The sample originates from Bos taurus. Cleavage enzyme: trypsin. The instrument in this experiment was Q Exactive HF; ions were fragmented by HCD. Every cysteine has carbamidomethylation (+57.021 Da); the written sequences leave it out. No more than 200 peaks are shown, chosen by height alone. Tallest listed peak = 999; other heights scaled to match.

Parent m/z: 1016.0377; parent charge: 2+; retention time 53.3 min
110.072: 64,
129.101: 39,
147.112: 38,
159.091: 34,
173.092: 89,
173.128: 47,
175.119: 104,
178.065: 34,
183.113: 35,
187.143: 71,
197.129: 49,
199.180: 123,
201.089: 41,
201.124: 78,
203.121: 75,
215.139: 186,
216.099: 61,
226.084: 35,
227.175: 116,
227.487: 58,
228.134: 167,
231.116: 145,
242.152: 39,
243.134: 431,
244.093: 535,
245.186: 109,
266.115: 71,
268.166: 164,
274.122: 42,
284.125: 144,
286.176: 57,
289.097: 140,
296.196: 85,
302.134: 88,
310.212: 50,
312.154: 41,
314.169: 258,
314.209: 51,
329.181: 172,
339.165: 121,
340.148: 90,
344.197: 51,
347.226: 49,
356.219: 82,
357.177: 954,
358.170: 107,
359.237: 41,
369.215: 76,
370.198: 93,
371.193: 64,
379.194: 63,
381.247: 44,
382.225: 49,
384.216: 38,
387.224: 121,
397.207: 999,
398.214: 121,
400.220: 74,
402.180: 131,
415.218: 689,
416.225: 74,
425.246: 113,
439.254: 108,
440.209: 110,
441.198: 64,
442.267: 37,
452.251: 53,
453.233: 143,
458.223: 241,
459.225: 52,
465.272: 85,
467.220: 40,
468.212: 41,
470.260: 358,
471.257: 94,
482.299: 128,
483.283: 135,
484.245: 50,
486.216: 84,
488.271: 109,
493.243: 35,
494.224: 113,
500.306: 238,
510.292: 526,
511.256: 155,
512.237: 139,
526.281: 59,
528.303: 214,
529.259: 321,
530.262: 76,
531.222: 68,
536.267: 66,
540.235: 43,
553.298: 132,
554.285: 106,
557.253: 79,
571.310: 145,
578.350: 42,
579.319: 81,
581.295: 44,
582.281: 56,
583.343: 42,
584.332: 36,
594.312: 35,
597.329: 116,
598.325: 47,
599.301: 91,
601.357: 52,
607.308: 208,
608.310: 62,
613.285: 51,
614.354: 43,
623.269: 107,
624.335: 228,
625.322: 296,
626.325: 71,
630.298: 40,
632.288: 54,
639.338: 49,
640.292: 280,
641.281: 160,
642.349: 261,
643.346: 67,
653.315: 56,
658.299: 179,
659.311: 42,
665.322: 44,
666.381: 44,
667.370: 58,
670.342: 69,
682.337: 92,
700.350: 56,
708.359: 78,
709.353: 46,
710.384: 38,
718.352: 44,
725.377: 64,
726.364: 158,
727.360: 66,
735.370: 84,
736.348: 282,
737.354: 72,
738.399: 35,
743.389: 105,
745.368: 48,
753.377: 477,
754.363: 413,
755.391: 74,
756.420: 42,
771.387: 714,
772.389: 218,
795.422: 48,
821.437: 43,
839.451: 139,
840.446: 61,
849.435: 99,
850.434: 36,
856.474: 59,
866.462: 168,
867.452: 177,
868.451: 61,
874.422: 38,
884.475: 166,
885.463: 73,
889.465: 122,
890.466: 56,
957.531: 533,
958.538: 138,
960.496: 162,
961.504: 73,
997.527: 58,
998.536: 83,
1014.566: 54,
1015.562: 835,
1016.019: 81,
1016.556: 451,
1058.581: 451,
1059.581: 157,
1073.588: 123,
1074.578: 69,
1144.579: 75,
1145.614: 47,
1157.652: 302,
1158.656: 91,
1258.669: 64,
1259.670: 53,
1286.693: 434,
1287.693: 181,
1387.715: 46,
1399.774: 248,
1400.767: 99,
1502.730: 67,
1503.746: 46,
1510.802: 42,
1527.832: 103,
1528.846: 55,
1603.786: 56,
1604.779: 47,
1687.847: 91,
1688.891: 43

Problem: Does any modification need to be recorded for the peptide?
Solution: No.

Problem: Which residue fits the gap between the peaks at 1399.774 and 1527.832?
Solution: The observed gap, 128.058, agrees with the residue mass of glutamine (Q), 128.059.

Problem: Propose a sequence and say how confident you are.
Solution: VMICQLEVTPATSLEALR (99%)

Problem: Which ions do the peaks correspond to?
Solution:
957.531: y9
1058.581: y10
1286.693: y12
470.260: y9-H2O++
1157.652: y11
1399.774: y13
1287.693: y12 isotope
1059.581: y10 isotope
231.116: b2
958.538: y9 isotope
175.119: y1
1527.832: y14
1400.767: y13 isotope
471.257: y4-NH3
1687.847: y15
1158.656: y11 isotope
486.216: b4-H2O
203.121: a2
1528.846: y14 isotope
632.288: b5
601.357: y5
344.197: b3
745.368: b6
1510.802: y14-NH3
359.237: y3
874.422: b7
584.332: y5-NH3

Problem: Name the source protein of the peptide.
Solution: Ribokinase (RBKS, A0AAA9S900), residues 201 to 218.

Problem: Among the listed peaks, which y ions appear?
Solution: y1, y3, y5, y9, y10, y11, y12, y13, y14 and y15.

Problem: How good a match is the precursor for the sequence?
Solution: Calculation gives m/z 1016.0343, hence an error of +3.4 ppm.